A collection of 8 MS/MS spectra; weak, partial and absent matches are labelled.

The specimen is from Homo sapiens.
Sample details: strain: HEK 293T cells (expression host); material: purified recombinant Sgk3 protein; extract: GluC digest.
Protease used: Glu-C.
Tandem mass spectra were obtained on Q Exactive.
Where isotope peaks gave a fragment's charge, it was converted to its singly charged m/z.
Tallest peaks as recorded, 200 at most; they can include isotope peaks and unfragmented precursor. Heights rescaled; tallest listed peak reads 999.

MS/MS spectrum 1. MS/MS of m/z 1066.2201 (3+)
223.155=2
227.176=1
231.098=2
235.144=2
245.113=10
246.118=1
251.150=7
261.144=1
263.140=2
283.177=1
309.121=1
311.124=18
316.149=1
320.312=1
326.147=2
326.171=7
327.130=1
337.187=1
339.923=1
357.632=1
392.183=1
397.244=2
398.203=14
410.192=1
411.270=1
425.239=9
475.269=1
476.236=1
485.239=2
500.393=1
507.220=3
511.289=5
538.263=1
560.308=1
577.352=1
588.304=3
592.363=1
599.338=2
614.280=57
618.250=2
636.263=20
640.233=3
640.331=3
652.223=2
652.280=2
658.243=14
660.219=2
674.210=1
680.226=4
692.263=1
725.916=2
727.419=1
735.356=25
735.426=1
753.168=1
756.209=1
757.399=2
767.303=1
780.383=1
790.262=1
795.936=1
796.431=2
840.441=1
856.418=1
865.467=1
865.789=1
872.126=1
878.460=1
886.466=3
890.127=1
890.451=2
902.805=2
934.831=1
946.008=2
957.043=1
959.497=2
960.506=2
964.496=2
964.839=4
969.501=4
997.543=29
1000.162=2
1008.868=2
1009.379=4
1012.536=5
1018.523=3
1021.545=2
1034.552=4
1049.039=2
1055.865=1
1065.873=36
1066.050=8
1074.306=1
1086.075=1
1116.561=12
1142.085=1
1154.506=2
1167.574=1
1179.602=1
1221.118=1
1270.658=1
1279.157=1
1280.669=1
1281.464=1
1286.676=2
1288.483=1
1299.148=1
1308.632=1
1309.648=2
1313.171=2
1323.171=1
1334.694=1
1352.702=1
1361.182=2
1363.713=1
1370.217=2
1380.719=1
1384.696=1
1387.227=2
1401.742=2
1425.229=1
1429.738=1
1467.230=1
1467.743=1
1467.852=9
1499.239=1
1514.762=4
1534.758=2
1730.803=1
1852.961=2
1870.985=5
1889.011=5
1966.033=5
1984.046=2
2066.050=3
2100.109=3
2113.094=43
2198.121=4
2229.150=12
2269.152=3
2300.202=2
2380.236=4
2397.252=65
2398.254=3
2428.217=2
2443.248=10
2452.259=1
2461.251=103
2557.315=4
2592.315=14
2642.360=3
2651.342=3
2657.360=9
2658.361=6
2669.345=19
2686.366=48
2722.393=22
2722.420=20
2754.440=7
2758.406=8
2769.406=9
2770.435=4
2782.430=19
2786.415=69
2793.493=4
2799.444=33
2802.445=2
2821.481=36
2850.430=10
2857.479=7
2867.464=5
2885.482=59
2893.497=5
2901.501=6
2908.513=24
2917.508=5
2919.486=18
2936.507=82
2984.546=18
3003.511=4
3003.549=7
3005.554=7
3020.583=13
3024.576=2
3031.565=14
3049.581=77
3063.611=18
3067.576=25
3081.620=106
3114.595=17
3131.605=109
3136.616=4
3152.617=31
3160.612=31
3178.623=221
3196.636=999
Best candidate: DGGIIRRTKRKGEGYSNPNEGATVEIHLE
Est. probability: 60%
Observed mass: 3195.638 Da
Fragment annotation: 261.144 -> y_2+, 398.203 -> y_3+, 511.289 -> y_4+, 640.331 -> y_5+, 840.441 -> y_7+, 1308.632 -> y_12+, 3024.576 -> y_27+, 1008.868 -> y_27+++, 3081.620 -> y_28+, 577.352 -> b_10++, 1467.852 -> b_13+, 1889.011 -> b_17+, 2100.109 -> b_19+, 2229.150 -> b_20+, 2557.315 -> b_24+, 1279.157 -> b_24++, 2686.366 -> b_25+, 2799.444 -> b_26+, 2936.507 -> b_27+, 3049.581 -> b_28+, 3063.611 -> y_28-H2O+, 725.916 -> b_13-NH3++, 1870.985 -> b_17-H2O+, 2269.152 -> b_21-NH3+, 1221.118 -> b_23-NH3++, 1270.658 -> b_24-NH3++, 2669.345 -> b_25-NH3+, 2782.430 -> b_26-NH3+, 2919.486 -> b_27-NH3+, 3031.565 -> b_28-H2O+, 2658.361 -> a_25+, 2908.513 -> a_27+, 3196.636 -> parent+

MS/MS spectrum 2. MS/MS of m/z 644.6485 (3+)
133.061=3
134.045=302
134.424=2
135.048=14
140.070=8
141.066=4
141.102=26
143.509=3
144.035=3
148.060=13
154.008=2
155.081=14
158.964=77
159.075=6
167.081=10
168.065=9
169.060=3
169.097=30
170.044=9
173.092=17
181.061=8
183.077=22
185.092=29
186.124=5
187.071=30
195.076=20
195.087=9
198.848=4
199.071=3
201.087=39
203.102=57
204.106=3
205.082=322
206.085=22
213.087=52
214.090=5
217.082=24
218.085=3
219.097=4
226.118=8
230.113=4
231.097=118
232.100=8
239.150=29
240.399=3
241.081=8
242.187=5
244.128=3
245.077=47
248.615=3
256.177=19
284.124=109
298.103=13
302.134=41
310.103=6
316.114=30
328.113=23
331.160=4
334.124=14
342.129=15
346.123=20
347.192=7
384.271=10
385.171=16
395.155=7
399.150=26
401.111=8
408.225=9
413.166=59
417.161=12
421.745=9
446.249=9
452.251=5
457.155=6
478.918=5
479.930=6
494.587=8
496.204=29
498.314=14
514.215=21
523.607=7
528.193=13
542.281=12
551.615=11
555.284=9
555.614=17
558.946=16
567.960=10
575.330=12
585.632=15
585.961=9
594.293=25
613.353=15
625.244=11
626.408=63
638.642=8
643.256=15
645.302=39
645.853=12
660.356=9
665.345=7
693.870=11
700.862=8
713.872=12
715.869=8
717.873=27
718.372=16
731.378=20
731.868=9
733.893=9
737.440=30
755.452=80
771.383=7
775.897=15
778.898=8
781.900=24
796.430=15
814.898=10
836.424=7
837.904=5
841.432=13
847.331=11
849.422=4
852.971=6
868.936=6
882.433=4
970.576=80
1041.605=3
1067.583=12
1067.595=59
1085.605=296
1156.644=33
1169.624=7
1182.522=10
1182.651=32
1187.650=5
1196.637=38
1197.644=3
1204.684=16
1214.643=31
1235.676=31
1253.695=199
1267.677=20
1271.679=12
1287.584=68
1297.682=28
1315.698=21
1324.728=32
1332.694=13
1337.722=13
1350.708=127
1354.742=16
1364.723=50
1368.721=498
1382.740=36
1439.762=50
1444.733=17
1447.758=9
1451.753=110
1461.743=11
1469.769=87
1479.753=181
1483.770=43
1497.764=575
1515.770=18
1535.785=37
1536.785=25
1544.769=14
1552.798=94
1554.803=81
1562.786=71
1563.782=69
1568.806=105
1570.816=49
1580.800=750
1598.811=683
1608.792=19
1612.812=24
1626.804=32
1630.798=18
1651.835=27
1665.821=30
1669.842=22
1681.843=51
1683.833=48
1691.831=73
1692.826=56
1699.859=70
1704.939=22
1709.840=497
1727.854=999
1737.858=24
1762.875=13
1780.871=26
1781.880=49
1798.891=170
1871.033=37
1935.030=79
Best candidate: VRKNKESKDPADETEAD
Est. probability: 99%
Chemical formula: C78H130N24O33 | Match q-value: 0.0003 | Source protein: Stathmin (STMN1, P16949) | Position in protein: 133-149 | Observed mass: 1930.924 Da
Fragment annotation: 134.045 -> y_1+, 205.082 -> y_2+, 334.124 -> y_3+, 847.331 -> y_8+, 256.177 -> b_2+, 384.271 -> b_3+, 498.314 -> b_4+, 626.408 -> b_5+, 755.452 -> b_6+, 421.745 -> b_7++, 970.576 -> b_8+, 1085.605 -> b_9+, 1182.651 -> b_10+, 1253.695 -> b_11+, 1368.721 -> b_12+, 1497.764 -> b_13+, 1598.811 -> b_14+, 1727.854 -> b_15+, 1798.891 -> b_16+, 187.071 -> y_2-H2O+, 316.114 -> y_3-H2O+, 417.161 -> y_4-H2O+, 239.150 -> b_2-NH3+, 737.440 -> b_6-H2O+, 1067.595 -> b_9-H2O+, 1235.676 -> b_11-H2O+, 1350.708 -> b_12-H2O+, 1479.753 -> b_13-H2O+, 1580.800 -> b_14-H2O+, 1709.840 -> b_15-H2O+, 1780.871 -> b_16-H2O+, 1781.880 -> b_16-NH3+, 1469.769 -> a_13+, 1570.816 -> a_14+, 1699.859 -> a_15+, 638.642 -> parent-H2O+++, 141.102 -> int. PA-CO, 169.097 -> int. PA, 173.092 -> int. EA-CO, 183.077 -> int. EA-H2O, 185.092 -> int. DP-CO, 199.071 -> int. ES-H2O, 201.087 -> int. EA, 203.102 -> int. ET-CO, 213.087 -> int. DP, 217.082 -> int. ES, 231.097 -> int. ET, 244.128 -> int. KD, 245.077 -> int. DE, 284.124 -> int. DPA, 302.134 -> int. TEA, 328.113 -> int. DET-H2O, 331.160 -> int. SKD, 346.123 -> int. DET, 399.150 -> int. DPAD, 413.166 -> int. PADE, 514.215 -> int. PADET, 643.256 -> int. PADETE, 135.048 -> y_1+ isotope, 204.106 -> int. ET-CO isotope, 206.085 -> y_2+ isotope, 214.090 -> int. DP isotope, 218.085 -> int. ES isotope, 232.100 -> int. ET isotope

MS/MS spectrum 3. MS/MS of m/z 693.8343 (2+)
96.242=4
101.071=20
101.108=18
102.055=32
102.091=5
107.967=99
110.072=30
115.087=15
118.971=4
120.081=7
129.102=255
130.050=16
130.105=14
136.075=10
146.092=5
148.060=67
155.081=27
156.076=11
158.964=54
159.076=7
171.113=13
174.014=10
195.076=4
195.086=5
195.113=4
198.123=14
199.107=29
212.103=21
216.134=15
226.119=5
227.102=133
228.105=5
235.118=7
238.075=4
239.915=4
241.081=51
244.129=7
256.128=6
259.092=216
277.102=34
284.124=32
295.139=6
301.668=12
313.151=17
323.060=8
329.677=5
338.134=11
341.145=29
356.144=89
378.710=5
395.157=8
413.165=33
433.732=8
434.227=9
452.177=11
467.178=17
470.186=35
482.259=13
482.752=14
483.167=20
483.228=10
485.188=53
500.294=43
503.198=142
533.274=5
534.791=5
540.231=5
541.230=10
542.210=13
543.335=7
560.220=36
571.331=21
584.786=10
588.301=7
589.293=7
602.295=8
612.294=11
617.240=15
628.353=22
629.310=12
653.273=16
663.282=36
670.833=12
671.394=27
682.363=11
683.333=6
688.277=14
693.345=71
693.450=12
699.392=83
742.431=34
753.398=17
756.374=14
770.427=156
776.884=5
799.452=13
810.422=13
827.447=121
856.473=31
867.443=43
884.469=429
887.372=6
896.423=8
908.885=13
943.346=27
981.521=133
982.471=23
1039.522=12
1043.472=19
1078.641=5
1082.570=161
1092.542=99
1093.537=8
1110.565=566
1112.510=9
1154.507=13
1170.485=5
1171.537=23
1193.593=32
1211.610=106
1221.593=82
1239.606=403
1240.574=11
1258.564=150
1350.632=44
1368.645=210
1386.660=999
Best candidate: KSQRAGAAGGPEEE
Est. probability: 99%
Chemical formula: C55H91N19O23 | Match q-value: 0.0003 | Source protein: PEST proteolytic signal-containing nuclear protein (PCNP, Q8WW12) | Position in protein: 13-26 | Observed mass: 1385.654 Da
Fragment annotation: 148.060 -> y_1+, 277.102 -> y_2+, 503.198 -> y_4+, 560.220 -> y_5+, 617.240 -> y_6+, 688.277 -> y_7+, 887.372 -> y_10+, 1043.472 -> y_11+, 1171.537 -> y_12+, 1258.564 -> y_13+, 216.134 -> b_2+, 500.294 -> b_4+, 571.331 -> b_5+, 628.353 -> b_6+, 699.392 -> b_7+, 770.427 -> b_8+, 827.447 -> b_9+, 884.469 -> b_10+, 981.521 -> b_11+, 1110.565 -> b_12+, 1239.606 -> b_13+, 130.050 -> y_1-H2O+, 259.092 -> y_2-H2O+, 485.188 -> y_4-H2O+, 542.210 -> y_5-H2O+, 1154.507 -> y_12-NH3+, 198.123 -> b_2-H2O+, 199.107 -> b_2-NH3+, 682.363 -> b_7-NH3+, 753.398 -> b_8-NH3+, 810.422 -> b_9-NH3+, 867.443 -> b_10-NH3+, 433.732 -> b_10-H2O++, 434.227 -> b_10-NH3++, 482.259 -> b_11-H2O++, 482.752 -> b_11-NH3++, 1221.593 -> b_13-H2O+, 101.108 -> a_1+, 543.335 -> a_5+, 671.394 -> a_7+, 742.431 -> a_8+, 799.452 -> a_9+, 856.473 -> a_10+, 1082.570 -> a_12+, 1211.610 -> a_13+, 1386.660 -> parent+, 155.081 -> int. GP, 212.103 -> int. GGP, 227.102 -> int. PE, 284.124 -> int. GPE, 338.134 -> int. PEE-H2O, 341.145 -> int. GGPE, 356.144 -> int. PEE, 413.165 -> int. GPEE, 101.071 -> Imm-Q, 102.055 -> Imm-E, 228.105 -> int. PE isotope

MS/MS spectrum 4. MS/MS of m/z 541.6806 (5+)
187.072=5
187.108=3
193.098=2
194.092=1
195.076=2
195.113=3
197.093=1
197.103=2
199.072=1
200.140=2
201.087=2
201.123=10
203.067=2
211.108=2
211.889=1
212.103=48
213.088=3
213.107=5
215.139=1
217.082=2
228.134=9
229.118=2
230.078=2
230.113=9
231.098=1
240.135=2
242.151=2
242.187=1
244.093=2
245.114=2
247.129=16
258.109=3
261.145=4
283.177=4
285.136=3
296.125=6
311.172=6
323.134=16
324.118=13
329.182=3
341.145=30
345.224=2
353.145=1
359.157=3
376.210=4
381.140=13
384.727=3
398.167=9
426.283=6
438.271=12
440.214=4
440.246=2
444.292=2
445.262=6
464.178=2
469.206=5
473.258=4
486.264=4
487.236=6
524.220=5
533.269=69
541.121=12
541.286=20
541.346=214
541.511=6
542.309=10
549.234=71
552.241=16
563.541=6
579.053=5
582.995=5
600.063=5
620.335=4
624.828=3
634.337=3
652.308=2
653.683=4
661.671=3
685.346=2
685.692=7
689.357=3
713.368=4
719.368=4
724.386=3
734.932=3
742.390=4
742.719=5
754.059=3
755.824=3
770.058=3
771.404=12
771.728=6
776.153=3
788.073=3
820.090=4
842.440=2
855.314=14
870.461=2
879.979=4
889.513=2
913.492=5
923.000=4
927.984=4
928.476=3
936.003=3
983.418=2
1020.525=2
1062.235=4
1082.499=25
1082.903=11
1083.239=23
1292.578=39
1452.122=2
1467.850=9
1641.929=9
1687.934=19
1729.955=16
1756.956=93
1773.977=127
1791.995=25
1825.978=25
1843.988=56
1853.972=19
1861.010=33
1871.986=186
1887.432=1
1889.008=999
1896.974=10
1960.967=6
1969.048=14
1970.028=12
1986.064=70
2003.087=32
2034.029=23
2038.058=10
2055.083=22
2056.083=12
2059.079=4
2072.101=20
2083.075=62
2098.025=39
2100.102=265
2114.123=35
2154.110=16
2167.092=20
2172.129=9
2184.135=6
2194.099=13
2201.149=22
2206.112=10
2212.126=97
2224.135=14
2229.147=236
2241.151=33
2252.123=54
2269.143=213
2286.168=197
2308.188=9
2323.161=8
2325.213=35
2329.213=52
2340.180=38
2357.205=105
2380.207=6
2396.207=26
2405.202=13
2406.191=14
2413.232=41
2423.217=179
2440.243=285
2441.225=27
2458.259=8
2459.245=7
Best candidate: DGGIIRRTKRKGEGYSNPNEGATVE
Est. probability: 90%
Chemical formula: C112H186N38O40 | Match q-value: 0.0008 | Source protein: Peptidyl-prolyl cis-trans isomerase FKBP5 (FKBP5, Q13451) | Position in protein: 145-169 | Observed mass: 2703.367 Da
Fragment annotation: 247.129 -> y_2+, 788.073 -> y_21+++, 230.078 -> b_3+, 384.727 -> b_7++, 1467.850 -> b_13+, 1687.934 -> b_15+, 1889.008 -> b_17+, 1986.064 -> b_18+, 2100.102 -> b_19+, 2229.147 -> b_20+, 2286.168 -> b_21+, 2357.205 -> b_22+, 2458.259 -> b_23+, 820.090 -> b_23+++, 229.118 -> y_2-H2O+, 376.210 -> b_7-NH3++, 1756.956 -> b_16-H2O+, 1871.986 -> b_17-NH3+, 936.003 -> b_17-H2O++, 1969.048 -> b_18-NH3+, 2083.075 -> b_19-NH3+, 2212.126 -> b_20-NH3+, 2269.143 -> b_21-NH3+, 2340.180 -> b_22-NH3+, 2440.243 -> b_23-H2O+, 1861.010 -> a_17+, 2072.101 -> a_19+, 2201.149 -> a_20+, 2329.213 -> a_22+, 187.072 -> int. GE, 201.123 -> int. TV, 212.103 -> int. NP, 228.134 -> int. GGI, 230.113 -> int. GAT, 244.093 -> int. NE, 258.109 -> int. EGA, 323.134 -> int. PNE-H2O, 329.182 -> int. GATV, 341.145 -> int. PNE, 359.157 -> int. EGAT, 398.167 -> int. PNEG, 469.206 -> int. PNEGA, 213.107 -> int. NP isotope, 2459.245 -> b_23+ isotope

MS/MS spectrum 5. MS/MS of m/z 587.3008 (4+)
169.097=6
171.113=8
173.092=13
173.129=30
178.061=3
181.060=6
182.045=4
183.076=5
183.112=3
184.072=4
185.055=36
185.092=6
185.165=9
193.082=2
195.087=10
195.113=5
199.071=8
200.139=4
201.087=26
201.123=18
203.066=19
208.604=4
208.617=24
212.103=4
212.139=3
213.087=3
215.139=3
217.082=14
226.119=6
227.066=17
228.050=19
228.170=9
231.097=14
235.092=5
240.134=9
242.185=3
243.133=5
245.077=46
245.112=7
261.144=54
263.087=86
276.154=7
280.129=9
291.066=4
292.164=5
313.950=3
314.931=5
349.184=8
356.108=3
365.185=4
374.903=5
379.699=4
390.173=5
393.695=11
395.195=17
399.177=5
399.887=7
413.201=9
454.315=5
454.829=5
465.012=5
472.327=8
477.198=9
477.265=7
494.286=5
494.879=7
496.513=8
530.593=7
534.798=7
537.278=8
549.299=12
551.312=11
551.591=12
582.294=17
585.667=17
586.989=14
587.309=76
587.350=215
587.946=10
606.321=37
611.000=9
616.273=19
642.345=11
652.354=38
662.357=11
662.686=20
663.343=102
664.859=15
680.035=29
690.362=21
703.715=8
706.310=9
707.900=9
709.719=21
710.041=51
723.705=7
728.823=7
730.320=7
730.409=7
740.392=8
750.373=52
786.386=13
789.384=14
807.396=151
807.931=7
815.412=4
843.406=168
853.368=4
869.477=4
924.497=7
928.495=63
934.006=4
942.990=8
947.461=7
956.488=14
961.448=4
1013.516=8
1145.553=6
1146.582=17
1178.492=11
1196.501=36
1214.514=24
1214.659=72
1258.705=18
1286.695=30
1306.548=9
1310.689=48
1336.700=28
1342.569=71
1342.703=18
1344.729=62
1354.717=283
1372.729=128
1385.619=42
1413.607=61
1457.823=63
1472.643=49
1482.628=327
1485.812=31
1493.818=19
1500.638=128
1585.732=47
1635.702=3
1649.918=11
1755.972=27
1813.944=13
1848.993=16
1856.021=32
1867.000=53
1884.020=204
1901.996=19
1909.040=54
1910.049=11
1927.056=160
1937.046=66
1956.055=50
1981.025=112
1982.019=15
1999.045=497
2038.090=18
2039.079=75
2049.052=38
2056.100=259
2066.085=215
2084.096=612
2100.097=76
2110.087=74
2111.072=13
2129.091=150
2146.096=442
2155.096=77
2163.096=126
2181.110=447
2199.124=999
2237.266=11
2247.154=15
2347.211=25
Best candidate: [+42.0106]-GTPASGRKRTPVKDRFSAEDE
Est. probability: 90%
Chemical formula: C98H160N32O35 | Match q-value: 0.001 | Source protein: Leucine-rich repeat flightless-interacting protein 2 (LRRFIP2, Q9Y608) | Position in protein: 2-22 | Observed mass: 2345.174 Da
Fragment annotation: 263.087 -> y_2+, 853.368 -> y_7+, 2049.052 -> y_18+, 2146.096 -> y_19+, 537.278 -> y_19++++, 2247.154 -> y_20+, 201.087 -> b_2+, 477.265 -> b_9++, 1493.818 -> b_14+, 1649.918 -> b_15+, 1884.020 -> b_17+, 652.354 -> b_18+++, 2084.096 -> b_19+, 2199.124 -> b_20+, 245.077 -> y_2-H2O+, 183.076 -> b_2-H2O+, 280.129 -> b_3-H2O+, 1867.000 -> b_17-NH3+, 934.006 -> b_17-NH3++, 1937.046 -> b_18-H2O+, 2066.085 -> b_19-H2O+, 2181.110 -> b_20-H2O+, 173.092 -> a_2+, 1856.021 -> a_17+, 2056.100 -> a_19+, 169.097 -> int. PA, 228.170 -> int. VK

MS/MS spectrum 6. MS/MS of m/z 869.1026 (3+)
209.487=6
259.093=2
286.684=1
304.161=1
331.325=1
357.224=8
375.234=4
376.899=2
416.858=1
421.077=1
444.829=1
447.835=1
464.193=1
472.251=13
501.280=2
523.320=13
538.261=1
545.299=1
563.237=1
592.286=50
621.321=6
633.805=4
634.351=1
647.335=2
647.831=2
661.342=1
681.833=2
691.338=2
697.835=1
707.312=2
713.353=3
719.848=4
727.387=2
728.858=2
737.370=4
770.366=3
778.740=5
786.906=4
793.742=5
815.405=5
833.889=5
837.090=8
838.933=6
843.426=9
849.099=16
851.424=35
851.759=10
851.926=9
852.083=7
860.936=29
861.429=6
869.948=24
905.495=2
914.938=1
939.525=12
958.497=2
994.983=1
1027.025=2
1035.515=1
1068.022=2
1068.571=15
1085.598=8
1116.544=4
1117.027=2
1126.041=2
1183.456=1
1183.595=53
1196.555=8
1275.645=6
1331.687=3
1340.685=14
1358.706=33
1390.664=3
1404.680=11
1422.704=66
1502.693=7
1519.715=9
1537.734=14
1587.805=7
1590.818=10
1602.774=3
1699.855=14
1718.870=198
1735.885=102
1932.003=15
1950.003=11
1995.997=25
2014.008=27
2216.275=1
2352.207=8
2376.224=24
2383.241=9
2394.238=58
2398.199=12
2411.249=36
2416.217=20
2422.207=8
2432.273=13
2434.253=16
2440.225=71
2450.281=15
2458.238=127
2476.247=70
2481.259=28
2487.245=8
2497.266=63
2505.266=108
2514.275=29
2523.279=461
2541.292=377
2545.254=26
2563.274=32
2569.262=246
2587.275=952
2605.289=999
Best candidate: SLRDKIPEEDRRKM[+15.9949]QDKC[+57.0215]RE
Est. probability: 90%
Chemical formula: C104H181N37O37S2 | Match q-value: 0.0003 | Source protein: Heat shock 70 kDa protein 6 (HSPA6, P17066) | Position in protein: 559-578 | Observed mass: 2604.286 Da
Fragment annotation: 304.161 -> y_2+, 464.193 -> y_3+, 592.286 -> y_4+, 707.312 -> y_5+, 633.805 -> y_9++, 1422.704 -> y_10+, 1537.734 -> y_11+, 833.889 -> y_12++, 357.224 -> b_3+, 472.251 -> b_4+, 939.525 -> b_8+, 1068.571 -> b_9+, 1183.595 -> b_10+, 2014.008 -> b_16+, 2458.238 -> b_19+, 1358.706 -> y_10-CH4SO+, 1519.715 -> y_11-H2O+, 1602.774 -> y_12-CH4SO+, 661.342 -> b_11-H2O++, 1950.003 -> b_16-CH4SO+, 1995.997 -> b_16-H2O+, 2394.238 -> b_19-CH4SO+, 2440.225 -> b_19-H2O+, 2605.289 -> parent+

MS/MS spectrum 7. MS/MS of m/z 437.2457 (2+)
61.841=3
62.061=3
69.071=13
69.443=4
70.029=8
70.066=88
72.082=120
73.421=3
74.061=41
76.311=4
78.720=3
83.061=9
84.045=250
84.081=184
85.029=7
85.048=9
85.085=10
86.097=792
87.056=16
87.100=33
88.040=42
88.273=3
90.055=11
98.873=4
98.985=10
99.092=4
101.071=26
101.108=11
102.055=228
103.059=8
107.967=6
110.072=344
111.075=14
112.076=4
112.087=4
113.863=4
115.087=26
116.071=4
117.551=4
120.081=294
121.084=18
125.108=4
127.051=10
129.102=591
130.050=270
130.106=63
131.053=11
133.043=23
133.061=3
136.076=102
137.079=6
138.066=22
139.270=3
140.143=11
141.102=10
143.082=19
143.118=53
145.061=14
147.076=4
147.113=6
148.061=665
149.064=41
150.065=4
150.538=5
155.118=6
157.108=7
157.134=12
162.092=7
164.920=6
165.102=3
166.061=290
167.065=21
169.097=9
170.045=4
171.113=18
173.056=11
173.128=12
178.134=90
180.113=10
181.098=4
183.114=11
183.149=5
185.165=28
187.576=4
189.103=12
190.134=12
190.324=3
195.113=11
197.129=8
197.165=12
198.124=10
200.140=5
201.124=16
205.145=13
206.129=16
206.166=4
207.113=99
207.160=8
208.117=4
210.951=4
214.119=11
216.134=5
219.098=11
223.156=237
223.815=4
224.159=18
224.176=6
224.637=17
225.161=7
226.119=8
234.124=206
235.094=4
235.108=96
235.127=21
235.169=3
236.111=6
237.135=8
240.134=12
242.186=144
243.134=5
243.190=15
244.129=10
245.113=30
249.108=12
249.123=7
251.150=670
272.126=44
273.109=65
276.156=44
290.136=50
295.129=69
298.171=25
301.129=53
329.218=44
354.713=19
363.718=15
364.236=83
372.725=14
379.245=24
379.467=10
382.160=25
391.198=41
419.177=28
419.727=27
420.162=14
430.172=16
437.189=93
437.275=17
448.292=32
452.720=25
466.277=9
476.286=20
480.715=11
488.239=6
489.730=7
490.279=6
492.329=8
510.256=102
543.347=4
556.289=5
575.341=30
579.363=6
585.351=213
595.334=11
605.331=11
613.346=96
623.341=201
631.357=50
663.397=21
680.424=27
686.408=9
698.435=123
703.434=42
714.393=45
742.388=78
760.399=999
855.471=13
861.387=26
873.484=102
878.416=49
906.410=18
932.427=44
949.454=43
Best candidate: LHLKSFE
Est. probability: 99%
Chemical formula: C41H64N10O11 | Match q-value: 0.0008 | Source protein: Peptidyl-prolyl cis-trans isomerase FKBP4 (FKBP4, Q02790) | Position in protein: 247-253 | Observed mass: 872.477 Da
Fragment annotation: 148.061 -> y_1+, 295.129 -> y_2+, 382.160 -> y_3+, 510.256 -> y_4+, 623.341 -> y_5+, 760.399 -> y_6+, 251.150 -> b_2+, 364.236 -> b_3+, 492.329 -> b_4+, 579.363 -> b_5+, 363.718 -> b_6++, 130.050 -> y_1-H2O+, 605.331 -> y_5-H2O+, 742.388 -> y_6-H2O+, 354.713 -> b_6-H2O++, 223.156 -> a_2+, 873.484 -> parent+, 198.124 -> int. KS-H2O, 207.113 -> int. SF-CO, 216.134 -> int. KS, 235.108 -> int. SF, 242.186 -> int. LK, 329.218 -> int. LKS, 379.245 -> int. HLK, 466.277 -> int. HLKS, 476.286 -> int. LKSF, 84.045 -> Imm-E-H2O, 84.081 -> Imm-K-NH3, 86.097 -> Imm-L/I, 101.108 -> Imm-K, 102.055 -> Imm-E, 110.072 -> Imm-H, 120.081 -> Imm-F, 85.048 -> Imm-E-H2O isotope, 85.085 -> Imm-K-NH3 isotope, 87.100 -> Imm-L/I isotope, 103.059 -> Imm-E isotope, 111.075 -> Imm-H isotope, 121.084 -> Imm-F isotope, 131.053 -> y_1-H2O+ isotope, 149.064 -> y_1+ isotope, 150.065 -> y_1+ 2nd isotope, 208.117 -> int. SF-CO isotope, 224.159 -> a_2+ isotope, 225.161 -> a_2+ 2nd isotope, 236.111 -> int. SF isotope, 243.190 -> int. LK isotope

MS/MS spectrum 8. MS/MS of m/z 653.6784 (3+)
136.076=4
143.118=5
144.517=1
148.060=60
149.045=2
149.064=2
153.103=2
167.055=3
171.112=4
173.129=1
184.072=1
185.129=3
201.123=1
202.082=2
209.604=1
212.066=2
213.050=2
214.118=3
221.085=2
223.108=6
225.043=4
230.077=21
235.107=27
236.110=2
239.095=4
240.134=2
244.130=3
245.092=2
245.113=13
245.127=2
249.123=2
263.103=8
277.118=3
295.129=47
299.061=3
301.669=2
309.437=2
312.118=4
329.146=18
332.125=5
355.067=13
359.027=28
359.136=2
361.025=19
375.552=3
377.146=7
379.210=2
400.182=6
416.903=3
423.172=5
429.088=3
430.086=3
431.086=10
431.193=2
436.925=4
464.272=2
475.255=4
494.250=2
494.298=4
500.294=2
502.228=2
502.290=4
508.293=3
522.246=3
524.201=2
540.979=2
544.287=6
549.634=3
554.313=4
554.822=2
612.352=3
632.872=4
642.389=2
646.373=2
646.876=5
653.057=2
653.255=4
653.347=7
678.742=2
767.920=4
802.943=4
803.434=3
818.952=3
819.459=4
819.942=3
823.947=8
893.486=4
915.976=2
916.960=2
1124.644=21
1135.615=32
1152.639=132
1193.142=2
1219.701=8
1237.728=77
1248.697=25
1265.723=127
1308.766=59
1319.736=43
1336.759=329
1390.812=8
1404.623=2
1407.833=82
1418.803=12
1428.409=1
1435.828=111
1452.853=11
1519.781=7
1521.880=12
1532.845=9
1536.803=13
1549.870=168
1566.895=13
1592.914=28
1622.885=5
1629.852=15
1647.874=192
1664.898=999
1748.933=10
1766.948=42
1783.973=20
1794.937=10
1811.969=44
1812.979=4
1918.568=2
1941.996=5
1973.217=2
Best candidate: KGLFRRGEAHLAVNDFE
Est. probability: 90%
Chemical formula: C87H135N27O25 | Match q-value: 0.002 | Source protein: Peptidyl-prolyl cis-trans isomerase FKBP4 (FKBP4, Q02790) | Position in protein: 354-370 | Observed mass: 1958.013 Da
Fragment annotation: 148.060 -> y_1+, 295.129 -> y_2+, 524.201 -> y_4+, 508.293 -> b_9++, 1152.639 -> b_10+, 1265.723 -> b_11+, 1336.759 -> b_12+, 1435.828 -> b_13+, 1549.870 -> b_14+, 1664.898 -> b_15+, 1811.969 -> b_16+, 277.118 -> y_2-H2O+, 1135.615 -> b_10-NH3+, 1248.697 -> b_11-NH3+, 1319.736 -> b_12-NH3+, 1418.803 -> b_13-NH3+, 1532.845 -> b_14-NH3+, 1647.874 -> b_15-NH3+, 823.947 -> b_15-H2O++, 1794.937 -> b_16-NH3+, 1124.644 -> a_10+, 1237.728 -> a_11+, 1308.766 -> a_12+, 1407.833 -> a_13+, 1521.880 -> a_14+, 1783.973 -> a_16+, 143.118 -> int. GL-CO, 171.112 -> int. GL, 185.129 -> int. LA, 202.082 -> int. ND-CO, 214.118 -> int. VN, 230.077 -> int. ND, 235.107 -> int. DF-CO, 263.103 -> int. DF, 329.146 -> int. VND, 377.146 -> int. NDF, 400.182 -> int. AVND, 149.064 -> y_1+ isotope, 236.110 -> int. DF-CO isotope, 1812.979 -> b_16+ isotope